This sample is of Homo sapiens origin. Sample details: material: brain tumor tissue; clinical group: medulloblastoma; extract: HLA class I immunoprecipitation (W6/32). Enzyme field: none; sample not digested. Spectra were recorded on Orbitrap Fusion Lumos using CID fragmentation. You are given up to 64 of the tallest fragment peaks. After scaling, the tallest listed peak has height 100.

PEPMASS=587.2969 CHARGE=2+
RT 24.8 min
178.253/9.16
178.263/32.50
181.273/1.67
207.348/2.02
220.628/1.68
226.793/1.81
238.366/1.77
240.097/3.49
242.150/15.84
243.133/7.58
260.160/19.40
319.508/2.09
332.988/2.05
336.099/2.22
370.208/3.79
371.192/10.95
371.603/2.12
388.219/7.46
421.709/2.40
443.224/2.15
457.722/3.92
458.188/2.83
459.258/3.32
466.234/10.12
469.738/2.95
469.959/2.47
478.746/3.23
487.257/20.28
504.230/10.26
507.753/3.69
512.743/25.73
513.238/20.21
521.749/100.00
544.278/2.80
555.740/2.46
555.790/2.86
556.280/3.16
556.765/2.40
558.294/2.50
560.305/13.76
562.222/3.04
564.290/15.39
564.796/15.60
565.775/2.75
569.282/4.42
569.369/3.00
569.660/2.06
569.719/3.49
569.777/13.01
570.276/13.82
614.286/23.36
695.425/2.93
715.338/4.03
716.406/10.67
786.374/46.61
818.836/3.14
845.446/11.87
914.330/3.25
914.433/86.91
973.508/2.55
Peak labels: {"y2-H2O": 242.150, "y2-NH3": 243.133, "y2": 260.160, "y3-H2O": 370.208, "y3-NH3": 371.192, "y3": 388.219, "b8^2": 457.722, "b4": 458.188, "y4": 459.258, "y8-NH3^2": 478.746, "y8^2": 487.257, "b9-H2O^2": 512.743, "b9-NH3^2": 513.238, "b9^2": 521.749, "y5": 560.305, "b5": 614.286, "b6": 715.338, "y6": 716.406, "b7": 786.374, "y7": 845.446, "b8": 914.433, "y8": 973.508}
Proposed peptide: AEQERTAQQL 0.99
Monoisotopic mass: 1172.5786 Da
Bond coverage: 8 of 9
Protein match: Nuclear mitotic apparatus protein 1 (NUMA1, Q14980)
Taxon: Homo sapiens
Measured neutral mass: 1172.579 Da
Residues the ladder does not order: A1-E2